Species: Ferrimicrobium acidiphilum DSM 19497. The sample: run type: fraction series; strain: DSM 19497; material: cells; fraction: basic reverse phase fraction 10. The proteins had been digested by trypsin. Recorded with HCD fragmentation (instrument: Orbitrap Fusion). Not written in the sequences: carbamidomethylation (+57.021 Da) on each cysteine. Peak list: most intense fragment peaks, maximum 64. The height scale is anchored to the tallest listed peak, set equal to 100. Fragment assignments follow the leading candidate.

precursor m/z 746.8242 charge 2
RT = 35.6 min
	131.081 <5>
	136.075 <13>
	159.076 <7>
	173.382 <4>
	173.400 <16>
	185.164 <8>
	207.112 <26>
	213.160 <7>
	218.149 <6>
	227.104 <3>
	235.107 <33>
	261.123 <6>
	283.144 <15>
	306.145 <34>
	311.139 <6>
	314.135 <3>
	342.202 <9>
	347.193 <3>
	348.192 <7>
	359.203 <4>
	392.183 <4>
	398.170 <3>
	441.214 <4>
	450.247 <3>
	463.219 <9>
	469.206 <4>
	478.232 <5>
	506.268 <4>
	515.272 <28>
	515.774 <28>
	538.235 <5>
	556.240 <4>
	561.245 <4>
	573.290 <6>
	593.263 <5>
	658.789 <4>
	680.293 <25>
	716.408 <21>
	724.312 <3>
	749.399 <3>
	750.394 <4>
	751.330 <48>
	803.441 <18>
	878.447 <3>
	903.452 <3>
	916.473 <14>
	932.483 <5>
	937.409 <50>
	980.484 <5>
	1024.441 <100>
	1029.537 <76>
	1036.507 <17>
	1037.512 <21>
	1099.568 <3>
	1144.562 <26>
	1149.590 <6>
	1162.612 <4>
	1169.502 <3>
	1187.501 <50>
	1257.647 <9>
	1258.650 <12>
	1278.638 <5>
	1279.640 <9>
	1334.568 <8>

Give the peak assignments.
131.081 → a2
136.075 → immonium Y
159.076 → b2
218.149 → y2
283.144 → int. FY-CO
306.145 → b3
311.139 → int. FY
347.193 → y3
398.170 → int. FYS
441.214 → a4
469.206 → b4
478.232 → y4
556.240 → b5
593.263 → y5
658.789 → y11-H2O++
680.293 → y6
724.312 → b6-H2O
751.330 → y7
937.409 → y8
1024.441 → y9
1169.502 → y10-H2O
1187.501 → y10
1334.568 → y11

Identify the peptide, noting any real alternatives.
#1 SAFYSWASN[+0.9840]MEAK (almost certain)

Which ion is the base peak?
The identity of the m/z 1024.441 peak is y9: the last 9 residues (SWASNMEAK), charge 1+.

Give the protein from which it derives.
cytochrome-c oxidase (ctaC2, A0A0D8FR91), residues 254 to 266.